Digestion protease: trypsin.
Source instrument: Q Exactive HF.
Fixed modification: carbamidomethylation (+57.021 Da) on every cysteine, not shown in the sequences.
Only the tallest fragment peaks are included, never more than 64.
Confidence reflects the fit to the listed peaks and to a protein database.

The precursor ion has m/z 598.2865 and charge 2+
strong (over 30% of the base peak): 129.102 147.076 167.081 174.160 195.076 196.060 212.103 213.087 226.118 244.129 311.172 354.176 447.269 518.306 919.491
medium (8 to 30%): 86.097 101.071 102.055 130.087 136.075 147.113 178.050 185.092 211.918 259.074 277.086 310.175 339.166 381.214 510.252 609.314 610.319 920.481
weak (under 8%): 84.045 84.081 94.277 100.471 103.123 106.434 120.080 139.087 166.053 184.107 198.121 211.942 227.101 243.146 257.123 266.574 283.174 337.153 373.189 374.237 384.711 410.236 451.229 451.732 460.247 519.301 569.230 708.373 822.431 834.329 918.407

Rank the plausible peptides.
EM(ox)PNVVEAYK (prob. 99%)

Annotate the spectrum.
147.113: y1+ | 310.175: y2+ | 381.214: y3+ | 510.252: y4+ | 609.314: y5+ | 708.373: y6+ | 822.431: y7+ | 919.491: y8+ | 460.247: y8++ | 277.086: b2+ | 129.102: y1-H2O+ | 130.087: y1-NH3+ | 451.229: y8-H2O++ | 451.732: y8-NH3++ | 213.087: b2-CH4SO+ | 259.074: b2-H2O+ | 569.230: b5-H2O+ | 102.055: a1+ | 84.045: immonium E-H2O | 84.081: immonium K-NH3 | 136.075: immonium Y | 920.481: y8+ M+1